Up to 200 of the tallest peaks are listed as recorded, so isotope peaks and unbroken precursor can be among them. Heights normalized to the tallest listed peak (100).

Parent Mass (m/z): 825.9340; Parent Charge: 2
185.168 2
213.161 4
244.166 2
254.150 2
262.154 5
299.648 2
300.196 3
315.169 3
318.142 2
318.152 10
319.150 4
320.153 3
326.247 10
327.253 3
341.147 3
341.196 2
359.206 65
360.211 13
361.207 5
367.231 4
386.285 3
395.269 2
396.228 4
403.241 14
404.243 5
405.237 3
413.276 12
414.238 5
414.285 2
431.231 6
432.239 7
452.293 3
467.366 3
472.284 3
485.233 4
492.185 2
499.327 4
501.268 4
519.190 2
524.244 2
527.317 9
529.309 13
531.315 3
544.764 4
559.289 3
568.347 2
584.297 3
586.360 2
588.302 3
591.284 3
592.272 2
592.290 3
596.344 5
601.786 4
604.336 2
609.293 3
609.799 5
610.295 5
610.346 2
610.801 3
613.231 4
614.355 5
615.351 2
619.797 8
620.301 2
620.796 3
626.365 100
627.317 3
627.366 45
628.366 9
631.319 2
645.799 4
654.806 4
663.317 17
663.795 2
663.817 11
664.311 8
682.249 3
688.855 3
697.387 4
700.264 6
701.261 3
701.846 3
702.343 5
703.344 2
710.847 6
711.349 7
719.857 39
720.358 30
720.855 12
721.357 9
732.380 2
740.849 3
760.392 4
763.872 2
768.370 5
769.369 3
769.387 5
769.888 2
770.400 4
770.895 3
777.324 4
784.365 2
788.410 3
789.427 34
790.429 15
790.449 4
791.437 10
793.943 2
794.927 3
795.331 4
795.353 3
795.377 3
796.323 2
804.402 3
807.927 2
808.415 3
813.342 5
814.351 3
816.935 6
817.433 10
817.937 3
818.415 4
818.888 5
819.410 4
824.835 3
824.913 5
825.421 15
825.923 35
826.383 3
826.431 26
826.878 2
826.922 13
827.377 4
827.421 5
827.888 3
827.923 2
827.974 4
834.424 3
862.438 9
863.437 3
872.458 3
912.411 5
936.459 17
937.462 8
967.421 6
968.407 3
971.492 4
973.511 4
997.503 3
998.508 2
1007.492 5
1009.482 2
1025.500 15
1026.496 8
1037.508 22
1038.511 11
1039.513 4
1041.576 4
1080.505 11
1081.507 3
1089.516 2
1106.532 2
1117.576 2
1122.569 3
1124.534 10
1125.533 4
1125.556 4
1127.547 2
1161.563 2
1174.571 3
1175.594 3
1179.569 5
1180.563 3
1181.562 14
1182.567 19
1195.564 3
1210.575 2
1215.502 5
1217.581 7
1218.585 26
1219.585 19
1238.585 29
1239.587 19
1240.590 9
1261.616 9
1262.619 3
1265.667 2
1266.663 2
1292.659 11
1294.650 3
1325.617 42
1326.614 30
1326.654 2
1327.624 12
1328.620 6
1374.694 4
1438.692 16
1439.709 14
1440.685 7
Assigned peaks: 262.154 = y2; 359.206 = y3; 472.284 = y4; 529.309 = y5; 626.365 = y6; 789.427 = y7; 936.459 = y8; 1037.508 = y9; 1124.534 = y10; 1181.562 = y11; 591.284 = y11²⁺; 1238.585 = y12; 619.797 = y12²⁺; 1325.617 = y13; 663.317 = y13²⁺; 1438.692 = y14; 719.857 = y14²⁺; 769.387 = y15²⁺; 213.161 = b2; 326.247 = b3; 413.276 = b4; 527.317 = b6; 614.355 = b7; 862.438 = b9; 1025.500 = b10; 1122.569 = b11; 1179.569 = b12; 1292.659 = b13; 341.196 = y3-H2O; 872.458 = y8-CH4SO; 973.511 = y9-CH4SO; 1106.532 = y10-H2O; 559.289 = y11-CH4SO²⁺; 1261.616 = y13-CH4SO; 654.806 = y13-NH3²⁺; 710.847 = y14-H2O²⁺; 711.349 = y14-NH3²⁺; 760.392 = y15-H2O²⁺; 395.269 = b4-H2O; 452.293 = b5-H2O; 596.344 = b7-H2O; 697.387 = b8-H2O; 1007.492 = b10-H2O; 1161.563 = b12-H2O; 185.168 = a2; 499.327 = a6; 586.360 = a7; 997.503 = a10; 816.935 = precursor-H2O²⁺; 817.433 = precursor-NH3²⁺; 315.169 = LSGG internal; 431.231 = YPGL internal; 327.253 = b3 M+1; 360.211 = y3 M+1; 620.301 = y12²⁺ M+1; 627.366 = y6 M+1; 628.366 = y6 M+2; 663.817 = y13²⁺ M+1; 720.358 = y14²⁺ M+1; 720.855 = y14²⁺ M+2; 721.357 = y14²⁺ M+3; 769.888 = y15²⁺ M+1; 790.429 = y7 M+1; 791.437 = y7 M+2; 817.937 = precursor-NH3²⁺ M+1; 863.437 = b9 M+1; 937.462 = y8 M+1; 998.508 = a10 M+1; 1026.496 = b10 M+1; 1038.511 = y9 M+1; 1039.513 = y9 M+2; 1125.533 = y10 M+1; 1180.563 = b12 M+1; 1182.567 = y11 M+1; 1239.587 = y12 M+1; 1240.590 = y12 M+2; 1262.619 = y13-CH4SO M+1; 1326.614 = y13 M+1; 1327.624 = y13 M+2; 1328.620 = y13 M+3
Assignment: IVLSGGSTM(+15.99)YPGLPSR, 0.99
Mods: oxidation on M9; Molecular formula: C72H119N19O23S; Backbone bonds with an ion: 14 of 15; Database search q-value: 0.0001

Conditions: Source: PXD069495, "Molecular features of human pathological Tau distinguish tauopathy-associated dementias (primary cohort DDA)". The biological source of the sample is Homo sapiens. Sample conditions: material: cerebral cortex; clinical group: Alzheimer disease; extract: sarkosyl-insoluble fraction. Proteins were cut into peptides with trypsin. What were the spectra measured on? timsTOF Pro.